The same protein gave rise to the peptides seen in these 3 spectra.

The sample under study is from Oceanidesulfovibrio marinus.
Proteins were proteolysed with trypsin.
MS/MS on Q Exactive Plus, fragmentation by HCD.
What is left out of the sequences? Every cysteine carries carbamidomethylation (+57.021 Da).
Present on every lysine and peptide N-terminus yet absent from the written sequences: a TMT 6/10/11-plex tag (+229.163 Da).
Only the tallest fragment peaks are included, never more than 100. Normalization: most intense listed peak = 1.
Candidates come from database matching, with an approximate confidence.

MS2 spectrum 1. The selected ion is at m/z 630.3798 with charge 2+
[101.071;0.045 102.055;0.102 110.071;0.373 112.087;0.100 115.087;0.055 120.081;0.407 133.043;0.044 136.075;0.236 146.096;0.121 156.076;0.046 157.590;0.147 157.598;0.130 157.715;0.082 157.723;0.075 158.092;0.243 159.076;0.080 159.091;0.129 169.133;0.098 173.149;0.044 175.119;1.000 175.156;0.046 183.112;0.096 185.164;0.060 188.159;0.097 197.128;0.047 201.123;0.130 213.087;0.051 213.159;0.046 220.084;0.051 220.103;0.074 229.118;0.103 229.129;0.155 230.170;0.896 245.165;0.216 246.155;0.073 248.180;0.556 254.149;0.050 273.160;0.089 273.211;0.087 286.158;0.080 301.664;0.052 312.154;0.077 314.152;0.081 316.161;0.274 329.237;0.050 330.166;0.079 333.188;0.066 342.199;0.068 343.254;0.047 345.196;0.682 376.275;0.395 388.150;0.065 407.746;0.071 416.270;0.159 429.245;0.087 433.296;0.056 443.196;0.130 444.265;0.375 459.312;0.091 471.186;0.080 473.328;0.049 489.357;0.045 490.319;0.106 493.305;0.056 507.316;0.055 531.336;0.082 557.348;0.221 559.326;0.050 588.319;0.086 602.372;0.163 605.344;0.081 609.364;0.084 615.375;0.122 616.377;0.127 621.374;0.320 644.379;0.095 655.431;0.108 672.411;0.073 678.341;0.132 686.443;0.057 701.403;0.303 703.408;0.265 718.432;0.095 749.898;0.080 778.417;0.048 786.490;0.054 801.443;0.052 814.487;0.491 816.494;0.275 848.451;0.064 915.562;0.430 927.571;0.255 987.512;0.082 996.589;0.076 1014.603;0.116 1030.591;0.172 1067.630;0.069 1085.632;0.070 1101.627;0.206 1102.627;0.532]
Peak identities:
175.119 y(1)
230.170 cleaved tag
345.196 b(1)
814.487 b(6)
915.562 y(9)
444.265 b(2)
621.374 parent-H2O²⁺
701.403 b(5)
816.494 y(8)
316.161 y(3)-NH3
703.408 y(7)
927.571 b(7)
158.092 y(1)-NH3
557.348 b(3)
416.270 a(2)
229.129 y(2)-NH3
201.123 LS internal
616.377 y(6)
1014.603 b(8)
112.087 imm(R-NH3)
183.112 LS-H2O internal
644.379 b(4)
429.245 y(4)-NH3
159.076 SA internal
996.589 b(8)-H2O
246.155 y(2)
1085.632 b(9)
1067.630 b(9)-H2O
333.188 y(3)
185.164 VL-CO internal
786.490 a(6)
213.159 VL internal
Candidates: {"DVLSGLLSAR": 0.99}

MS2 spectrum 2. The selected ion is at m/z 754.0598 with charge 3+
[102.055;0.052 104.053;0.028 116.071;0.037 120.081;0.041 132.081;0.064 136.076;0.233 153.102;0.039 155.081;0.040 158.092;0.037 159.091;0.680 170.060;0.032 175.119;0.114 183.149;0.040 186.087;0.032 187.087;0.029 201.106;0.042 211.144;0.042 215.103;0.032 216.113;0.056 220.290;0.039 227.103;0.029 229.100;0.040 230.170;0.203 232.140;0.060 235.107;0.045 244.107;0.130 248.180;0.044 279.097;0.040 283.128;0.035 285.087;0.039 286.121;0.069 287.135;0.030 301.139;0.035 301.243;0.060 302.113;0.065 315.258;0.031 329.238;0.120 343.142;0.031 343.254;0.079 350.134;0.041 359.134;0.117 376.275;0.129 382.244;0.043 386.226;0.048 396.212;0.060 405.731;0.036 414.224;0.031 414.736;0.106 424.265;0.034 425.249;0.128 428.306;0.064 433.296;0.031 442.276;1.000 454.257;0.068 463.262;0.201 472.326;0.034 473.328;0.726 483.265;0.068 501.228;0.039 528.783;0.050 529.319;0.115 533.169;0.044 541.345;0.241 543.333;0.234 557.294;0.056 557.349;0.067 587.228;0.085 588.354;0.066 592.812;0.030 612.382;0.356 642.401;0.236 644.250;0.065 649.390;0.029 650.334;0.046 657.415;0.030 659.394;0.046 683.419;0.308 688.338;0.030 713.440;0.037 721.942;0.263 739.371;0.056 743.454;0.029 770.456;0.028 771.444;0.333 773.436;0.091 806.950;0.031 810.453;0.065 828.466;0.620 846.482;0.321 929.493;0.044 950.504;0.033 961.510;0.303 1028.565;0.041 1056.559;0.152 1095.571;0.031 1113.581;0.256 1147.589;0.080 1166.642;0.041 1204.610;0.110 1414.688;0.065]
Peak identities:
442.276 y(4)
159.091 imm(W)
828.466 b(6)
612.382 y(6)
771.444 b(5)
846.482 y(8)
683.419 y(7)
961.510 y(9)
1113.581 b(9)
541.345 y(5)
642.401 b(4)
543.333 b(3)
136.076 imm(Y)
230.170 cleaved tag
1056.559 b(8)
244.107 GW internal
425.249 y(4)-NH3
329.238 b(1)
359.134 GWD internal
175.119 y(1)
1204.610 y(11)
587.228 PMGWD internal
1147.589 y(10)
286.121 GPM internal
810.453 b(6)-H2O
302.113 WD internal
1414.688 b(11)
428.306 b(2)
301.243 a(1)
232.140 y(2)
216.113 GW-CO internal
102.055 imm(E)
235.107 YA internal
201.106 PM-CO internal
211.144 PL internal
1028.565 a(8)
350.134 DYA internal
229.100 PM internal
183.149 PL-CO internal
279.097 DY internal
155.081 GP internal
158.092 y(1)-NH3
424.265 y(4)-H2O
215.103 VD internal
343.142 GPMG internal
1095.571 b(9)-H2O
743.454 a(5)
104.053 imm(M)
Candidates: {"VVDVEGPMGWDYAAVPLGR": 0.99}

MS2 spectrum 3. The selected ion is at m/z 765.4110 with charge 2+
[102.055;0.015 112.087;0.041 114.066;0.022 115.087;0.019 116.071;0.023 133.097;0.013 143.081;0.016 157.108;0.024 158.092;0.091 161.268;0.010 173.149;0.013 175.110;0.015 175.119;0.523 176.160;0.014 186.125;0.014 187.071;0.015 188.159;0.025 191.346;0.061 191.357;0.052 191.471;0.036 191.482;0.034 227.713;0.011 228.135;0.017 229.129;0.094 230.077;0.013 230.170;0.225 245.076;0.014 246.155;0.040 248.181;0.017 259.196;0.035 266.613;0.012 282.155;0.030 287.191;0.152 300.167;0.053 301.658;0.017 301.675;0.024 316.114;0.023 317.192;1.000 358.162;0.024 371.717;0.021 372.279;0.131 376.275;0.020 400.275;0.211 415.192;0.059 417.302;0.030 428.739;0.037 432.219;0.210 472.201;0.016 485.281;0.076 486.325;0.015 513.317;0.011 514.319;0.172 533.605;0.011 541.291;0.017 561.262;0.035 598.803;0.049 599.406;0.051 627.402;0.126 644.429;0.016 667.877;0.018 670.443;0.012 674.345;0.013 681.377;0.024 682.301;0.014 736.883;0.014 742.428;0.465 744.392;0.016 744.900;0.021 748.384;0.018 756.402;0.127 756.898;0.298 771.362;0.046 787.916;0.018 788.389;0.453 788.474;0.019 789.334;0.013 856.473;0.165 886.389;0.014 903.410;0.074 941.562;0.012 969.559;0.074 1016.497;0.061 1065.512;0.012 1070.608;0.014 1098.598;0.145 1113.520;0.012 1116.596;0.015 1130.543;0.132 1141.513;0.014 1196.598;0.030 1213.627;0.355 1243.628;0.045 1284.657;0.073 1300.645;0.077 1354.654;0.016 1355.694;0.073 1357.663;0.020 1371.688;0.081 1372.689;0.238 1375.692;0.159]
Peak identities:
317.192 y(3)
175.119 y(1)
742.428 b(5)
788.389 y(7)
1213.627 b(9)
756.898 parent-NH3²⁺
230.170 cleaved tag
400.275 b(2)
432.219 y(4)
514.319 b(3)
856.473 b(6)
287.191 b(1)
1098.598 b(8)
1130.543 y(10)
372.279 a(2)
756.402 parent-H2O²⁺
627.402 b(4)
229.129 y(2)-NH3
158.092 y(1)-NH3
969.559 b(7)
903.410 y(8)
1355.694 b(11)
1284.657 b(10)
1016.497 y(9)
415.192 y(4)-NH3
300.167 y(3)-NH3
599.406 a(4)
771.362 y(7)-NH3
1243.628 y(11)
112.087 imm(R-NH3)
246.155 y(2)
259.196 a(1)
561.262 y(5)
1196.598 b(9)-NH3
358.162 LED internal
157.108 y(1)-H2O
316.114 EDA internal
115.087 AA-CO internal
228.135 IN internal
472.201 DNLE internal
143.081 AA internal
102.055 imm(E)
187.071 DA internal
486.325 a(3)
886.389 y(8)-NH3
245.076 ED internal
1070.608 a(8)
674.345 y(6)
230.077 DN internal
941.562 a(7)
1113.520 y(10)-NH3
Candidates: {"GINLDNLEDAAR": 0.99}

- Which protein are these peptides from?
  Bacteriocin (DQK91_03030, A0A6P1ZMJ8).

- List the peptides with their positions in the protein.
  DVLSGLLSAR (25-34), VVDVEGPMGWDYAAVPLGR (36-54), GINLDNLEDAAR (99-110).

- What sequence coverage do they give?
  Coverage by residue: 41 of 267 (15%).